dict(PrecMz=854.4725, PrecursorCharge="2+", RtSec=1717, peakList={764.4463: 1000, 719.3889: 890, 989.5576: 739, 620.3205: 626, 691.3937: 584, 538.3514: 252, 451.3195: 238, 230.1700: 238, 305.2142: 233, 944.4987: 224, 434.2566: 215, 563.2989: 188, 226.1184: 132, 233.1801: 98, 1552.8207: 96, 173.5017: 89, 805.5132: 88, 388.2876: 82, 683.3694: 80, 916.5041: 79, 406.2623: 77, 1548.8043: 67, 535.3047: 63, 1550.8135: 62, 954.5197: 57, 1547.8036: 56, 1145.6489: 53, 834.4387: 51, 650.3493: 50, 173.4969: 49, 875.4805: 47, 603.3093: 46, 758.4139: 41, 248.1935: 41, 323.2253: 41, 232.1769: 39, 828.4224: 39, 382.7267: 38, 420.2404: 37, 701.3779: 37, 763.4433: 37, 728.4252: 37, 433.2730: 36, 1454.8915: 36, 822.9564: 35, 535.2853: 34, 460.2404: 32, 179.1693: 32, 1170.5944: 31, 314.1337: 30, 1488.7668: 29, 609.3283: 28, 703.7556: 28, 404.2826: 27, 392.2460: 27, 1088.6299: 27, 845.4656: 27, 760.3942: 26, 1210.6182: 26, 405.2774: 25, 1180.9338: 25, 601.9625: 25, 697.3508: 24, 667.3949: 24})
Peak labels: 226.1184 PQ internal; 305.2142 tag ion; 314.1337 PES internal; 406.2623 a1; 434.2566 b1; 451.3195 y1; 535.3047 a2; 538.3514 y2; 563.2989 b2; 620.3205 b3; 667.3949 y3; 691.3937 a4; 701.3779 b4-H2O; 719.3889 b4; 764.4463 y4; 845.4656 precursor-H2O++; 875.4805 y5-NH3; 916.5041 a6; 944.4987 b6; 989.5576 y6; 1088.6299 y7; 1145.6489 y8; 1170.5944 b8
Candidates, best first:
* [+304.2071]-EEGVPQPESK[+304.2071] (0.99)
Modifications: a TMTpro tag on the N-terminus and a TMTpro tag on K10
Calculated mass: 1706.9336 Da
Error: -1.9 ppm
Bond coverage: 8 of 9
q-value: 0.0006

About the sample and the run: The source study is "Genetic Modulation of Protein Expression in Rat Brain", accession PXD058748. Organism: Rattus norvegicus. Sample conditions: material: whole brain. enzyme=trypsin. MS/MS on Orbitrap Fusion, fragmentation by HCD.